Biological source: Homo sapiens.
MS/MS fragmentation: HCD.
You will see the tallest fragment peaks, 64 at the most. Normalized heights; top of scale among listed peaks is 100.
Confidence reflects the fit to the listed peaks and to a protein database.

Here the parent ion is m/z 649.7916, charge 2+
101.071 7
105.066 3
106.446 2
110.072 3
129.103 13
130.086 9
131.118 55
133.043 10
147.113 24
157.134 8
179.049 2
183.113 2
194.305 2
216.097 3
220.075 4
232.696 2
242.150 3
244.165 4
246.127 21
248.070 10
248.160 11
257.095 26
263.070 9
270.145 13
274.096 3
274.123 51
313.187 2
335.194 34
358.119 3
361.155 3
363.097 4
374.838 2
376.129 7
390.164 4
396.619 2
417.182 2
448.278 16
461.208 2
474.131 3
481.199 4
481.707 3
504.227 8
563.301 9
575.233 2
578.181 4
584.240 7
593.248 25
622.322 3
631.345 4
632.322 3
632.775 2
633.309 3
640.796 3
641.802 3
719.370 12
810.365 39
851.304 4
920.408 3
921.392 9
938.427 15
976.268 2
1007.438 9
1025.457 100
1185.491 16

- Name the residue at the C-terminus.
  Lysine (K)

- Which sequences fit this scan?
  IC(cam)SQC(cam)SDISTK 0.99

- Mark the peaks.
  m/z 101.07: immonium Q
m/z 129.10: y1-H2O
m/z 130.09: y1-NH3
m/z 133.04: immonium C(cam)
m/z 147.11: y1
m/z 216.10: internal SQ
m/z 220.08: internal C(cam)S-CO
m/z 246.13: a2
m/z 248.07: internal C(cam)S
m/z 248.16: y2
m/z 274.12: b2
m/z 335.19: y3
m/z 358.12: internal C(cam)SQ-H2O
m/z 361.16: b3
m/z 363.10: internal C(cam)SD
m/z 376.13: internal C(cam)SQ
m/z 448.28: y4
m/z 461.21: y8-NH3^2
m/z 504.23: y9-H2O^2
m/z 563.30: y5
m/z 584.24: y10-H2O^2
m/z 593.25: y10^2
m/z 632.32: y6-H2O
m/z 633.31: y6-NH3
m/z 810.37: y7
m/z 851.30: b7
m/z 920.41: y8-H2O
m/z 921.39: y8-NH3
m/z 938.43: y8
m/z 1025.46: y9
m/z 1185.49: y10

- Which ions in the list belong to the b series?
  b2, b3 and b7.